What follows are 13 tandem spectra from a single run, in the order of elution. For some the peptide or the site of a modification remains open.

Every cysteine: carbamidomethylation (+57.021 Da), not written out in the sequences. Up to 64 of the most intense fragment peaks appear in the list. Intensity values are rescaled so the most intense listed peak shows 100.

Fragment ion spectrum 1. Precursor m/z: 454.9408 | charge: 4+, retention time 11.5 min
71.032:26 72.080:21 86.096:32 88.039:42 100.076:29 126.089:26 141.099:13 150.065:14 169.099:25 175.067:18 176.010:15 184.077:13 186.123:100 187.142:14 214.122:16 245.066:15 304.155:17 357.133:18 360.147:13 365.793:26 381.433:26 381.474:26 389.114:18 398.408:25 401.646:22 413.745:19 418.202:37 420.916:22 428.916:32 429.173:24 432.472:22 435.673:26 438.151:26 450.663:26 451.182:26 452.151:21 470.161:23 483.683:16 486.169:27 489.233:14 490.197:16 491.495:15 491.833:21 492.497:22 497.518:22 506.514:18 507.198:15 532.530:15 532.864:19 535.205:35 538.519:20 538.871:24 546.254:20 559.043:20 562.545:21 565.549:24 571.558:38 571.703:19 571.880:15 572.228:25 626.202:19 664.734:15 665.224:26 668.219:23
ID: none found

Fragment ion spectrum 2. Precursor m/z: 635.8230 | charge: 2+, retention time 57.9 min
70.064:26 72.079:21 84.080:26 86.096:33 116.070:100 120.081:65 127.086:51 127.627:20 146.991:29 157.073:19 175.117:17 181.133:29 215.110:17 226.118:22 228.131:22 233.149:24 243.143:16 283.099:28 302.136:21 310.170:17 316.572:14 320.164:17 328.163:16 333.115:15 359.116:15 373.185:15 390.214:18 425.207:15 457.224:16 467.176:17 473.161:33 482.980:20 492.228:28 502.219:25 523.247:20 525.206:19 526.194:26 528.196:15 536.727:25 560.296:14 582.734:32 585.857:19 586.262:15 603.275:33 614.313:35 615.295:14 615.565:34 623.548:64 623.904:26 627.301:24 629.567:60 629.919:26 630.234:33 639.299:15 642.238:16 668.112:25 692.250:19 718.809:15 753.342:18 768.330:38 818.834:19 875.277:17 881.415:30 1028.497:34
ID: K[Carbamyl]AFLEVDDYK
Confidence: good
Runners-up: nothing close
Peak labels: 72.079 (V immonium), 84.080 (K-NH3 immonium), 86.096 (L/I immonium), 120.081 (F immonium), 226.118 (b2-NH3), 243.143 (b2), 373.185 (b3-NH3), 390.214 (b3), 425.207 (y3), 627.301 (prec-NH3++), 639.299 (y5), 768.330 (y6), 881.415 (y7), 1028.497 (y8)

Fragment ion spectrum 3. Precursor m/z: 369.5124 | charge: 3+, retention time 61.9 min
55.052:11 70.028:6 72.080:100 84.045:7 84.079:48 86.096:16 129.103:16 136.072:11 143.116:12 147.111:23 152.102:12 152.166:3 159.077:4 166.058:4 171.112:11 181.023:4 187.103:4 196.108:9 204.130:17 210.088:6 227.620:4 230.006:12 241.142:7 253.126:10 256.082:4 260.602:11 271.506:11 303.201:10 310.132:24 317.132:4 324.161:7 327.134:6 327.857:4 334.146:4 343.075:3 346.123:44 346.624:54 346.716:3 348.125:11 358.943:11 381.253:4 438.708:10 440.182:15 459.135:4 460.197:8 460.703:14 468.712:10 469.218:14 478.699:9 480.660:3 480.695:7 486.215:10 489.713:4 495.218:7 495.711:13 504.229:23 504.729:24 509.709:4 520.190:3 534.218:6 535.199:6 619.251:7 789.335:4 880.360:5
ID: VAFGYDIVGK and a calcium ion in place of two protons (+37.947 Da), position not fixed by the fragments
Confidence: good
Runners-up: nothing close
Peak labels: 72.080 (V immonium), 84.079 (K-NH3 immonium), 86.096 (L/I immonium), 136.072 (Y immonium), 143.116 (a2), 147.111 (y1), 152.102 (y3++), 171.112 (b2), 187.103 (y2-NH3), 204.130 (y2), 303.201 (y3), 460.197 (y8-NH3++), 468.712 (y8++), 495.218 (y9-H2O++), 495.711 (y9-NH3++), 504.229 (y9++), 504.729 (y9++ isotope), 789.335 (y7)

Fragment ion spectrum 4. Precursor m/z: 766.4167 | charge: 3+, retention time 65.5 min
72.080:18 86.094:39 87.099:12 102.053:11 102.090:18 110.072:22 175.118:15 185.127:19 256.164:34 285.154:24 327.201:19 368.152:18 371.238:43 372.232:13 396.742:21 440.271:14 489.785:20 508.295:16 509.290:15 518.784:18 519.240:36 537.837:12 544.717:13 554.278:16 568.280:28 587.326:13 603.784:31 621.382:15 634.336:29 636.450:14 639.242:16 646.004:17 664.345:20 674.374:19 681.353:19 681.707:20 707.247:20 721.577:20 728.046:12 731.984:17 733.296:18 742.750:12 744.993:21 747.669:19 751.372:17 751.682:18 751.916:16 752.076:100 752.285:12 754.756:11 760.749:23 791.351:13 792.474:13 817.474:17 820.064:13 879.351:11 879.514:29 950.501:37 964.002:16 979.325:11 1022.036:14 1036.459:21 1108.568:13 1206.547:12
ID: AAIAAHEEGADVAIVSK[Carbamyl]LHPVR
Confidence: good
Runners-up: nothing close
Peak labels: 72.080 (V immonium), 86.094 (L/I immonium), 102.053 (E immonium), 110.072 (H immonium), 175.118 (y1), 256.164 (b3), 327.201 (b4), 371.238 (y3), 396.742 (y6++), 489.785 (y8++), 508.295 (y4), 568.280 (b12++), 603.784 (b13++), 621.382 (y5), 664.345 (b7), 760.749 (prec-NH3+++), 792.474 (y6), 879.514 (y7), 950.501 (y17++), 964.002 (b19++), 1036.459 (b11)

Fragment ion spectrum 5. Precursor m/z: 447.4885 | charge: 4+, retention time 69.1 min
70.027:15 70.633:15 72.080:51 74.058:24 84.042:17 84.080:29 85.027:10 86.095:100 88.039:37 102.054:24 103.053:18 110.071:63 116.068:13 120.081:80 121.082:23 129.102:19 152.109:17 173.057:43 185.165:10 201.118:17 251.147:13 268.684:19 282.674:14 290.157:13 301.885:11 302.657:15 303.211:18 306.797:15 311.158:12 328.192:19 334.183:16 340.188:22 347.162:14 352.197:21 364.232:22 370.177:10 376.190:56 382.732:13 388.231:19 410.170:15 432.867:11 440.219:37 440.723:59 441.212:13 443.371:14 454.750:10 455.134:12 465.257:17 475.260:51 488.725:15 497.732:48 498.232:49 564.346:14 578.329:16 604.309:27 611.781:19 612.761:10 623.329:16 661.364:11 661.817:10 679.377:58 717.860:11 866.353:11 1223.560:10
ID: TLHLVDLDGAFEGDRK as its M+1 isotope
Confidence: firm
Runners-up: nothing close
Peak labels: 72.080 (V immonium), 74.058 (y1++), 84.080 (K-NH3 immonium), 86.095 (L/I immonium), 88.039 (D immonium), 102.054 (E immonium), 110.071 (H immonium), 120.081 (F immonium), 129.102 (y1-H2O), 152.109 (y2++), 173.057 (DG internal), 251.147 (LH internal), 282.674 (b5++), 302.657 (y5++), 303.211 (y2), 334.183 (b3-H2O), 340.188 (b6++), 352.197 (b3), 364.232 (LHL internal), 376.190 (y6++), 440.219 (y8++), 440.723 (y8++ isotope), 441.212 (y12+++), 475.260 (y4), 488.725 (y9-H2O++), 497.732 (y9++), 498.232 (y9++ isotope), 564.346 (b5), 604.309 (y5), 611.781 (y11++), 661.364 (b6-H2O), 679.377 (b6), 717.860 (y13++)

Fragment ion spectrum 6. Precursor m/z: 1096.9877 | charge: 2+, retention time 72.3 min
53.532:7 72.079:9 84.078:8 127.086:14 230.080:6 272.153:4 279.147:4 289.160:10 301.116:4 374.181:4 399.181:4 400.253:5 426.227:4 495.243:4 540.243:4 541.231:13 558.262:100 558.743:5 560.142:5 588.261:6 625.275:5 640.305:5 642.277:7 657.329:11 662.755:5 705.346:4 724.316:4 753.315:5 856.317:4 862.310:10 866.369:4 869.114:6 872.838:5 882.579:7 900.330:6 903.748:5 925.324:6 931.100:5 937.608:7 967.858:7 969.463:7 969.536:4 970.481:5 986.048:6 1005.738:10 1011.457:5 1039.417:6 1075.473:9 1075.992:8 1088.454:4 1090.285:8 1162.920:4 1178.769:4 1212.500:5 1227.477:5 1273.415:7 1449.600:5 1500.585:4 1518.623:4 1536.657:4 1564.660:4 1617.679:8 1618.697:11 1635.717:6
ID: no confident match

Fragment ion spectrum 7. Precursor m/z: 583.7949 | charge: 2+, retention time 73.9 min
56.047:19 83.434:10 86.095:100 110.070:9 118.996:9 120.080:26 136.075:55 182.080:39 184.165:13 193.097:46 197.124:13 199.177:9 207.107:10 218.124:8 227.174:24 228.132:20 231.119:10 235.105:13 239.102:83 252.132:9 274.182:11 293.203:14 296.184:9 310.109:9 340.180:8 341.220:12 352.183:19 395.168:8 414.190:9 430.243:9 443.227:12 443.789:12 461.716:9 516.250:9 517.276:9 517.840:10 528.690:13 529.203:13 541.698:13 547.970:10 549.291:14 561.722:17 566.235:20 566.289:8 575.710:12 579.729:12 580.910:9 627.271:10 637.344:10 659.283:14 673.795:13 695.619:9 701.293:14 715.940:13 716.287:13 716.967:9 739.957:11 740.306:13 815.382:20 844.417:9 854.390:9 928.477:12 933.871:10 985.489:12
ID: no peptide assigned

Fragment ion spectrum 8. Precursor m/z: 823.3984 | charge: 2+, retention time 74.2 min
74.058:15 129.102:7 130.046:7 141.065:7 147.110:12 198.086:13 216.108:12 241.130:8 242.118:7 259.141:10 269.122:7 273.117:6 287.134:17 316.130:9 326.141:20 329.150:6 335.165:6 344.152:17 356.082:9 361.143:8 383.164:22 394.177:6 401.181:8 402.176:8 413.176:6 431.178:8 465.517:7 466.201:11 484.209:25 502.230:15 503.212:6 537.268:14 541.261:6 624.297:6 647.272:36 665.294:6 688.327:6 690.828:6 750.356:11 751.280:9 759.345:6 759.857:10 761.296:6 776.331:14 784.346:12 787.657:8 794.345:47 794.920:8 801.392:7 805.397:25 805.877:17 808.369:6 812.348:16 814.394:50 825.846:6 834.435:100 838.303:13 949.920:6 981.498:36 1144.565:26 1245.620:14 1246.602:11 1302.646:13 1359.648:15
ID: AGGTGGTYFPLSNEFK
Confidence: firm
Runners-up: nothing close
Peak labels: 129.102 (y1-H2O), 147.110 (y1), 259.141 (a4), 269.122 (b4-H2O), 273.117 (GGTG internal), 287.134 (b4), 326.141 (b5-H2O), 344.152 (b5), 383.164 (b6-H2O), 401.181 (b6), 484.209 (b7-H2O), 502.230 (b7), 537.268 (y4), 541.261 (PLSNE internal), 624.297 (y5), 647.272 (b8-H2O), 665.294 (b8), 688.327 (PLSNEF internal), 750.356 (y14-H2O++), 794.345 (b9-H2O), 812.348 (b9), 814.394 (prec-H2O++), 834.435 (y7), 981.498 (y8), 1144.565 (y9), 1245.620 (y10), 1302.646 (y11), 1359.648 (y12)

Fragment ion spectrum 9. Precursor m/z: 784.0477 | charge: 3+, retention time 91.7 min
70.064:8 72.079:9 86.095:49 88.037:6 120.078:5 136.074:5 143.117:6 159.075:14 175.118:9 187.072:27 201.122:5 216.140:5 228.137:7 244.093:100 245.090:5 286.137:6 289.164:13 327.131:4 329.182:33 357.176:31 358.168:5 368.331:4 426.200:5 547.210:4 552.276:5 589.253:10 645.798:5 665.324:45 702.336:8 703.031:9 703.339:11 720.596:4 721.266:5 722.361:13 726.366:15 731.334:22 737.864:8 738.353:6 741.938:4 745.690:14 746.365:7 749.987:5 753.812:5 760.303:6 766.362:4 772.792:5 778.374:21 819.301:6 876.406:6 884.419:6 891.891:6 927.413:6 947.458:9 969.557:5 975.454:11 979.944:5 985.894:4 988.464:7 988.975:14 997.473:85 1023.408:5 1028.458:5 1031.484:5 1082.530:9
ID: DAGLPENITVEIIAGSQVTDNR, carrying a calcium ion in place of two protons (+37.947 Da) at an undetermined site
Confidence: tentative
Runners-up: nothing close
Peak labels: 70.064 (P immonium), 72.079 (V immonium), 86.095 (L/I immonium), 159.075 (a2), 175.118 (y1), 187.072 (b2), 201.122 (TV internal), 244.093 (b3), 289.164 (y2), 329.182 (a4), 357.176 (b4), 358.168 (y6-NH3++), 778.374 (prec-NH3+++), 876.406 (y8), 884.419 (y16++), 947.458 (y9), 988.464 (y18-H2O++), 988.975 (y18-NH3++), 997.473 (y18++), 1082.530 (y20++)

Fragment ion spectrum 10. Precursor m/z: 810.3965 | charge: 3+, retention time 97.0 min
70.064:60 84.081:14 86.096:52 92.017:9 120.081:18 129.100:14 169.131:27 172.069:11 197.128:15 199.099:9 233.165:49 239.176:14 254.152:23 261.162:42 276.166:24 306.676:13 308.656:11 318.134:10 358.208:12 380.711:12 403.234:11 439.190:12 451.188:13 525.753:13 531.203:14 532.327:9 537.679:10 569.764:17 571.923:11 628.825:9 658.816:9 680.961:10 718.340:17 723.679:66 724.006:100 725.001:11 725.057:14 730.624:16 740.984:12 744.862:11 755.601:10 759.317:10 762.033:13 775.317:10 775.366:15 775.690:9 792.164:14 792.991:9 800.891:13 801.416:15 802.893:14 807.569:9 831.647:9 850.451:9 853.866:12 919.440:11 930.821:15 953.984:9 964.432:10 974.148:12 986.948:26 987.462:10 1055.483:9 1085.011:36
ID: no confident match

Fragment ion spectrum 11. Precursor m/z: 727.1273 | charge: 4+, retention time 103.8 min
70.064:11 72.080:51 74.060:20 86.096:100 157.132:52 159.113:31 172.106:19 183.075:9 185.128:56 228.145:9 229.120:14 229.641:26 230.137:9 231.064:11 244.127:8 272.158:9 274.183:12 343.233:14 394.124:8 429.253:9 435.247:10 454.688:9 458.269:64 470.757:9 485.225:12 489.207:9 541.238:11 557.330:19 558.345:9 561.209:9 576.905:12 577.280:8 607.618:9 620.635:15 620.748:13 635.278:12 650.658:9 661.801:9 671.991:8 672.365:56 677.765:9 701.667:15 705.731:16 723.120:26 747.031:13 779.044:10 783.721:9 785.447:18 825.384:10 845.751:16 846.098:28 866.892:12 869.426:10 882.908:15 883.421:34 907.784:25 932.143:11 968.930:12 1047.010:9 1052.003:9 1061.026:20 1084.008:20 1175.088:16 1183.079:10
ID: LASVGITSVSGLAAADPSEIAATIDVPVSR, carrying a calcium ion in place of two protons (+37.947 Da) at an undetermined site
Confidence: tentative
Runners-up: nothing close
Peak labels: 70.064 (P immonium), 72.080 (V immonium), 74.060 (T immonium), 86.096 (L/I immonium), 157.132 (a2), 172.106 (y3-H2O++), 185.128 (b2), 229.641 (y4++), 244.127 (SVG internal), 272.158 (b3), 458.269 (y4), 470.757 (y9-NH3++), 557.330 (y5), 672.365 (y6), 785.447 (y7), 866.892 (y17-NH3++), 1183.079 (y24++)

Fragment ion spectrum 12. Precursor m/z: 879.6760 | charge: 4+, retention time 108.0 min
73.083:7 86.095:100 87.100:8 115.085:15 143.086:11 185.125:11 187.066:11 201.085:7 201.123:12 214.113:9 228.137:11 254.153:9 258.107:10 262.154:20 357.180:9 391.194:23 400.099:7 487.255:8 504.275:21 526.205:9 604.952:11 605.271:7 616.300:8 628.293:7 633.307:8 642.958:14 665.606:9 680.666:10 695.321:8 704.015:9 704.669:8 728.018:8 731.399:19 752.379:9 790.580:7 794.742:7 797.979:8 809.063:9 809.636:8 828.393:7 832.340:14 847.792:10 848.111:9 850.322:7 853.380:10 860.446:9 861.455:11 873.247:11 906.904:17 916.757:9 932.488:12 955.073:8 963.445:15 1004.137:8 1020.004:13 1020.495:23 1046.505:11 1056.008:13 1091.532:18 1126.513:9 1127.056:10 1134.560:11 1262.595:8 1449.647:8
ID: ARAEEIRQDGQEQADDIIAAAESDAENILESR as its M+2 isotope
Confidence: fair
Runners-up: ARAEEIRQDGQ[Deamidated]EQADDIIAAAESDAENILESR as its M+1 isotope (speculative); ARAEEIRQ[Deamidated]DGQEQADDIIAAAESDAENILESR as its M+1 isotope (speculative)
Peak labels, taking the likeliest candidate: 86.095 (L/I immonium), 87.100 (L/I immonium isotope), 262.154 (y2), 357.180 (b9+++), 391.194 (y3), 487.255 (y4-NH3), 504.275 (y4), 604.952 (b16+++), 704.015 (b19+++), 731.399 (y6), 860.446 (y7), 861.455 (y7 isotope), 906.904 (b16++), 963.445 (b17++), 1004.137 (b28+++), 1020.004 (b18++), 1046.505 (y9), 1262.595 (y11)

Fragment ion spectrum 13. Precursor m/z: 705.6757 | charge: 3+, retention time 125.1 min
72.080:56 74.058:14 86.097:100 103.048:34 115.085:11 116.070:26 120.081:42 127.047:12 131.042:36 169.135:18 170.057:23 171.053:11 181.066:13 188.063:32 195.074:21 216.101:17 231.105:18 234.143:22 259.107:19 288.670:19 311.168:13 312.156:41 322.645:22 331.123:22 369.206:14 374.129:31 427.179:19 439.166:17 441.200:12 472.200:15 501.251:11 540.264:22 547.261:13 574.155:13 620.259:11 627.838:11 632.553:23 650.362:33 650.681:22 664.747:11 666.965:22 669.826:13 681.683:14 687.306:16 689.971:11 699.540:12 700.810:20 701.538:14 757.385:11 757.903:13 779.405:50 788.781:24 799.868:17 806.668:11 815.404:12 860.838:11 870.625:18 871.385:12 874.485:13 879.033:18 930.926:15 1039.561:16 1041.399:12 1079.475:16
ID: [Carbamyl]-SGADLDPVDYFIEGGTLFR
Confidence: tentative
Runners-up: nothing close
Peak labels: 72.080 (V immonium), 86.097 (L/I immonium), 120.081 (F immonium), 170.057 (b2-H2O), 188.063 (b2), 231.105 (a3), 259.107 (b3), 312.156 (DPV internal), 374.129 (b4), 427.179 (DPVD internal), 441.200 (DLDP internal), 650.362 (y6), 757.385 (y13++), 779.405 (y7), 874.485 (y8-H2O), 1039.561 (y9)

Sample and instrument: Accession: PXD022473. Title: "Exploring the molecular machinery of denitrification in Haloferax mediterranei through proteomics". Sample: Haloferax mediterranei ATCC 33500. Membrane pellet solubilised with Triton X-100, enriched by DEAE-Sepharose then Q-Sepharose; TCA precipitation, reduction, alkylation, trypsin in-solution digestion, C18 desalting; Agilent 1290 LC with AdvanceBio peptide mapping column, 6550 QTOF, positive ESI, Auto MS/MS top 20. Recorded for this sample: strain: R-4 (ATCC 33500); material: membrane fraction (detergent micelles); genotype: wild type; treatment: anaerobic with 50 mM nitrate (denitrifying); time: 6 days anaerobic incubation; medium: 20% salt water with 0.5% yeast extract; extract: Triton X-100 solubilised membrane proteins; method: reversed-phase peptide LC, positive ESI QTOF, Auto MS/MS. Digestion was done with trypsin. The experiment used CID for fragmentation.